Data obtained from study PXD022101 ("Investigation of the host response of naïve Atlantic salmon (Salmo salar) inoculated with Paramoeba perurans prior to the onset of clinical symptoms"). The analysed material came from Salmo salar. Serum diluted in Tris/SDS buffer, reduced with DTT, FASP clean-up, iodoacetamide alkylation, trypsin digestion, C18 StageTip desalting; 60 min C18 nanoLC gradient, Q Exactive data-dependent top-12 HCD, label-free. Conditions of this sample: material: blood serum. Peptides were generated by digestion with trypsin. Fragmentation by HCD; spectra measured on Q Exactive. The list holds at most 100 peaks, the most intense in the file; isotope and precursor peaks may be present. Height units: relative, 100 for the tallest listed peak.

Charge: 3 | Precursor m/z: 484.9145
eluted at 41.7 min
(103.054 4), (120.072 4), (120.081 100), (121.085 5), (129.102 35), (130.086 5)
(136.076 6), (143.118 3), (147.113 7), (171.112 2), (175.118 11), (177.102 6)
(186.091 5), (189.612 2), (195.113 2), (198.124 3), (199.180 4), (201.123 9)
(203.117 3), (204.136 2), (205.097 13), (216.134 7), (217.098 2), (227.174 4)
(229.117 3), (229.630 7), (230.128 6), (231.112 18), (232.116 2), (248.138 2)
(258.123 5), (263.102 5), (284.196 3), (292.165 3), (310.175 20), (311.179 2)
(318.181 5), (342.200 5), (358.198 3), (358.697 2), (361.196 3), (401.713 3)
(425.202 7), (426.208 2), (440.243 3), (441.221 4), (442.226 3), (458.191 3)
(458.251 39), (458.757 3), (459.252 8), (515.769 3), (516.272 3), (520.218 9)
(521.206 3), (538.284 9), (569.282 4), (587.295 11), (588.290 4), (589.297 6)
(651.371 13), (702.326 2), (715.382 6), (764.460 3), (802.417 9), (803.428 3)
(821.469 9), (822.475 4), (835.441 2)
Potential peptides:
1. QFFDLSKEPWR (prob. 0.99)
PTMs: none | Chemical formula: C69H97N17O18 | Precursor mass error: +1.3 ppm | Bonds covered: 9 of 10 | Organism: Salmo salar
Fragment annotation:
immonium F	120.08
immonium F isotope	121.09
y1+	175.12
internal SK-H2O	198.12
internal LS	201.12
internal SK	216.13
internal DL	229.12
y3++	229.63
a2+	248.14
b2-H2O+	258.12
internal FD	263.10
y5++	358.20
y5++ isotope	358.70
y2+	361.20
y6++	401.71
b7-NH3++	425.20
y3-NH3+	441.22
y10+++	442.23
y3+	458.25
y3+ isotope	459.25
y8++	515.77
y8++ isotope	516.27
b4-H2O+	520.22
b4-NH3+	521.21
y4-H2O+	569.28
y4+	587.30
y9++	589.30
y5+	715.38
y6+	802.42
Likely interfering peptide: FGILLDYK/2 at m/z 484.78, with y1+ 147.11, b2+ 205.10, y2+ 310.18, b3+ 318.18, y4+ 538.28, y5+ 651.37, y7+ 821.47